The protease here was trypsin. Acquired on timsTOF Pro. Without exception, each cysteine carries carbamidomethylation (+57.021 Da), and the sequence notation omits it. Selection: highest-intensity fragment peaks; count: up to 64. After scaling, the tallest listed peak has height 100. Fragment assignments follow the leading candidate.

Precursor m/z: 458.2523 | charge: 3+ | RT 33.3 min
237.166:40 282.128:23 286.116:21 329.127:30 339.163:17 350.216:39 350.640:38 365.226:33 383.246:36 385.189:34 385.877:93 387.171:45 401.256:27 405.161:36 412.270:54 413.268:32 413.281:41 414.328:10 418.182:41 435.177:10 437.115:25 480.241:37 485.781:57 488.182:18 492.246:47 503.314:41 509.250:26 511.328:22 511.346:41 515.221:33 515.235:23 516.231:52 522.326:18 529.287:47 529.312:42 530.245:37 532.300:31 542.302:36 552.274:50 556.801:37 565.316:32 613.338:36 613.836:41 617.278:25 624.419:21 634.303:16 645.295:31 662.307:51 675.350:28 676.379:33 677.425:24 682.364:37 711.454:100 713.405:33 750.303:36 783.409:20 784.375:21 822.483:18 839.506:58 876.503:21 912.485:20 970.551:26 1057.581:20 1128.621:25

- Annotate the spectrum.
  412.270 is y3 +HKK | 511.328 is y4 +V | 624.419 is y5 +I | 711.454 is y6 +S | 839.506 is y7 +Q | 970.551 is y8 +M | 485.781 is y8++ | 1057.581 is y9 +S | 529.287 is y9++ | 1128.621 is y10 +A | 613.338 is y11++ +P | 662.307 is b6 | 822.483 is y7-NH3 | 385.189 is b4-H2O | 516.231 is b5-H2O | 634.303 is a6 | 350.216 is IVH internal | 387.171 is PASM internal | 613.836 is y11++ iso1

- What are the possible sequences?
  FPASMQSIVHKK
Estimated confidence: near certain, 99%

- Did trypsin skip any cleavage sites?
  Number missed: 1, directly after K11.